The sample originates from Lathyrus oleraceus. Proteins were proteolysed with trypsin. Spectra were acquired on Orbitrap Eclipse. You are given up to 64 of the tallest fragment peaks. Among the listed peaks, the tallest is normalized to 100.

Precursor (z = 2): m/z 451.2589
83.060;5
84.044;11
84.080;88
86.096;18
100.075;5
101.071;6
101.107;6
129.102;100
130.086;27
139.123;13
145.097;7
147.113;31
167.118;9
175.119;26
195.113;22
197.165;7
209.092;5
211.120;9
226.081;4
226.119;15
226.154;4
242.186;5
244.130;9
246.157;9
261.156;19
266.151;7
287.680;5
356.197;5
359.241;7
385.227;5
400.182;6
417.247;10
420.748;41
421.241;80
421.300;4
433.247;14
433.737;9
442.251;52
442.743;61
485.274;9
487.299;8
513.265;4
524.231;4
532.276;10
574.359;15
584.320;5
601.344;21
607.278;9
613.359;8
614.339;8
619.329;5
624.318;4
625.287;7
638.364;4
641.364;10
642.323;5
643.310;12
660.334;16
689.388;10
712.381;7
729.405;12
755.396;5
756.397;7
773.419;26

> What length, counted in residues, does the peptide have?
Number of residues: 8.

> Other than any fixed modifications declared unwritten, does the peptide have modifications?
Nope.

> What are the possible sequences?
#1 KLQGDVNK - 95%

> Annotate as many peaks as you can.
imm Q-NH3 (84.044); imm K-NH3 (84.080); imm L/I (86.096); imm Q (101.071); a1 (101.107); y1-H2O (129.102); y1-NH3 (130.086); y1 (147.113); b2 (242.186); y2-NH3 (244.130); y2 (261.156); internal QGDV (400.182); precursor-H2O^2+ (442.251); precursor-NH3^2+ (442.743); y5 (532.276); b6 (641.364); y6-H2O (642.323); y6-NH3 (643.310); y6 (660.334); b7 (755.396); y7-NH3 (756.397); y7 (773.419)
Probable co-eluting peptide: ATQNQLAR, charge 2, m/z 451.25; its peaks: y1 (175.119); y2 (246.157); y3 (359.241); y4 (487.299); y5 (601.344); y6 (729.405)